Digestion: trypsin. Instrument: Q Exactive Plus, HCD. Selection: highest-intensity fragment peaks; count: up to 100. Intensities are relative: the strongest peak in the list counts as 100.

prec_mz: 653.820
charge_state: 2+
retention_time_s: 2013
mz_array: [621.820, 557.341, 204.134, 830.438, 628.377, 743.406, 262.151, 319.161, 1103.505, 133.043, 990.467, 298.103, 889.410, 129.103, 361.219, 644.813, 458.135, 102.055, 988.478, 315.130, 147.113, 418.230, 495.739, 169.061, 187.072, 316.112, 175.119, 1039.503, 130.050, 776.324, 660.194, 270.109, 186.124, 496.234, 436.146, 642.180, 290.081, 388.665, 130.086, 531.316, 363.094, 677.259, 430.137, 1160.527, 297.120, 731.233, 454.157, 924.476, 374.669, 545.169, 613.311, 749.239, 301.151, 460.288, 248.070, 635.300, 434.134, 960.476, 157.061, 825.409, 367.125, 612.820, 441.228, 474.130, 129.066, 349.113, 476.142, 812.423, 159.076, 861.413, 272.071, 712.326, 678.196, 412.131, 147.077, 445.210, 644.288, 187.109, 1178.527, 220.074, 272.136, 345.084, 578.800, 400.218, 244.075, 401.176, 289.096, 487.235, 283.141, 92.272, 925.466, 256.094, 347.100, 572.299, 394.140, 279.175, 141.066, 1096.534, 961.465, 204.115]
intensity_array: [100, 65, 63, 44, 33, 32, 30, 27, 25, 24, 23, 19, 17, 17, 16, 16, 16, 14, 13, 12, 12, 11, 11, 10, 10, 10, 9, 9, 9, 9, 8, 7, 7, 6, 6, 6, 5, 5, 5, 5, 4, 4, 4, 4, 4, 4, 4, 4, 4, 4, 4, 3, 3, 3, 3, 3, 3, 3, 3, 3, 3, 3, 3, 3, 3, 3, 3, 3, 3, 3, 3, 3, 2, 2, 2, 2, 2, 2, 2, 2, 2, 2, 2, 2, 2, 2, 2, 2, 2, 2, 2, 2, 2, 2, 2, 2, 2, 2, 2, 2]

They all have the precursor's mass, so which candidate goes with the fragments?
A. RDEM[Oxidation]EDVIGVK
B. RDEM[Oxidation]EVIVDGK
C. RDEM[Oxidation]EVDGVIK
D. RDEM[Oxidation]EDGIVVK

B; RDEM[Oxidation]EVIVDGK. Matched ions (b and y): 5 for A, 15 for B, 8 for C and 5 for D.

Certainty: near certain, 99%
Annotation: imm(E) 102.055, y1-H2O 129.103, y1-NH3 130.086, y1 147.113, y2-H2O 186.124, y2-NH3 187.109, y2 204.134, b2 272.136, y3-H2O 301.151, y3 319.161, b6²⁺ 388.665, y4-H2O 400.218, b3 401.176, y4 418.230, b7²⁺ 445.210, y5 531.316, prec-CH4SO²⁺ 621.820, prec-H2O²⁺ 644.813, b5 677.259, b6-CH4SO 712.326, b6 776.324, b7-CH4SO 825.409, a7 861.413, b7 889.410, b8-CH4SO 924.476, b8 988.478, b9-CH4SO 1039.503, b10-CH4SO 1096.534, b9 1103.505, b10 1160.527
Likely also present: EGEC[Carbamidomethyl]SDAPVVSR [z=2] - y1 175.119, b2 187.072, y2 262.151, b3 316.112, y3 361.219, y4 460.288, b4 476.142, y5 557.341, y6 628.377, y7 743.406, b7 749.239, y8 830.438, y9 990.467